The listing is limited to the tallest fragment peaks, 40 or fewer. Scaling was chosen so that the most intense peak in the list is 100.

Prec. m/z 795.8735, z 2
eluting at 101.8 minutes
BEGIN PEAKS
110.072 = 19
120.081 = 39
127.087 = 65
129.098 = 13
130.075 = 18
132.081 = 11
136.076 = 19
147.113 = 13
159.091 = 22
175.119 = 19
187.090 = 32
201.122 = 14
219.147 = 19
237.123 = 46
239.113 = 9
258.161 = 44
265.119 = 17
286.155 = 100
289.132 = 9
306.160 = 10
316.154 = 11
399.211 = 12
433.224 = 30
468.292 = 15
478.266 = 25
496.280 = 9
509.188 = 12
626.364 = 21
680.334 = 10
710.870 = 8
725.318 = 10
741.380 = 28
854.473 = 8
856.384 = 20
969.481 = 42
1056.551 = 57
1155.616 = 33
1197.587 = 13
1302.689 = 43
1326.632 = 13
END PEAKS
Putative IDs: {"TYEDILDNLDSHR": 0.99}
Intensity explained: 25%
Backbone bonds with an ion: 7 of 12
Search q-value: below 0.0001
Source protein: Sulfurtransferase (MPST, A0A8V0YPU2)
Location: 215-227
Protein's organism: Gallus gallus
Observed mass: 1589.732 Da
Order not fixed by the main ion series: T1-Y2, D7-D10, S11-H12
Peak identities:
mz,ion
175.12,y1
399.21,y3
856.38,y7
969.48,y8
1197.59,y10
1326.63,y11
265.12,b2
509.19,b4
237.12,a2
316.15,internal LDS
110.07,Imm-H
136.08,Imm-Y

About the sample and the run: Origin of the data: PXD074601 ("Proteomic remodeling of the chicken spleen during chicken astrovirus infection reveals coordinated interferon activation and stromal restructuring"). The origin of the sample is Gallus gallus. Sample details: strain: specific-pathogen-free White Leghorn; material: spleen; time: 4 days post-infection. The digest was prepared with trypsin. Spectrometer: Q Exactive.